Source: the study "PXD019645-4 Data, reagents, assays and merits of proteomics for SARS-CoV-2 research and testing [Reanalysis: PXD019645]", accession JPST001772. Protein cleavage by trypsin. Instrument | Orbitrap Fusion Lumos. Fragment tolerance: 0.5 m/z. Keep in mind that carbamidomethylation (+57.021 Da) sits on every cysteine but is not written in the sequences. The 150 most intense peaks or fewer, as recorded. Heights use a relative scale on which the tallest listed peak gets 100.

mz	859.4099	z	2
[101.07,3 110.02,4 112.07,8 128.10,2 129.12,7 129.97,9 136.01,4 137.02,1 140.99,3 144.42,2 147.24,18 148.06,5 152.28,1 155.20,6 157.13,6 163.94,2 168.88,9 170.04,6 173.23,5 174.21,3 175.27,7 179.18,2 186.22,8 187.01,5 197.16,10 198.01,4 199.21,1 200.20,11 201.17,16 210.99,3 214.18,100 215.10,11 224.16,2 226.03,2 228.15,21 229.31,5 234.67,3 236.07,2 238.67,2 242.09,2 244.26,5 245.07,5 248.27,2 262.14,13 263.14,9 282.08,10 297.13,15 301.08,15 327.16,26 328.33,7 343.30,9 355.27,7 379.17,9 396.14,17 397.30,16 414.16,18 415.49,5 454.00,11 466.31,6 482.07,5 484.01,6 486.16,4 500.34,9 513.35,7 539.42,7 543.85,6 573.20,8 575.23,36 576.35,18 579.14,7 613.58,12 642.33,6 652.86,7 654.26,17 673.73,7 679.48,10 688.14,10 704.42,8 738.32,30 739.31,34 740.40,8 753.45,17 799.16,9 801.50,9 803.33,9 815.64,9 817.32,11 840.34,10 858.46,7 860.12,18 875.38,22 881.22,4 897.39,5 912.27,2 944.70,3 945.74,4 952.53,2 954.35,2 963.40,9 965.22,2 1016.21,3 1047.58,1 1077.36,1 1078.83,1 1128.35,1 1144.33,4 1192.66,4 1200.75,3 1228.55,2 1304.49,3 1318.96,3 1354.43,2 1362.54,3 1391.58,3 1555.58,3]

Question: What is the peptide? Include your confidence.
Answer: VNLSLNDSHYGQQDK
Confidence: very high, 99%

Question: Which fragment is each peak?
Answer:
214.18,b2
575.23,y5
739.31,b7-NH3
738.32,y6
327.16,b3
875.38,y7
147.24,y1
414.16,b4
576.35,y5 M+1
396.14,b4-H2O
262.14,y2
197.16,b2-NH3
963.40,b9-NH3
740.40,b7-NH3 M+1
186.22,a2
129.12,y1-H2O
652.86,y11^2
136.01,immonium Y
110.02,immonium H
1304.49,y11
1391.58,y12
952.53,a9

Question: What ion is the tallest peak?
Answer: That's b2 at m/z 214.18, in other words the first 2 residues (VN), charge 1+.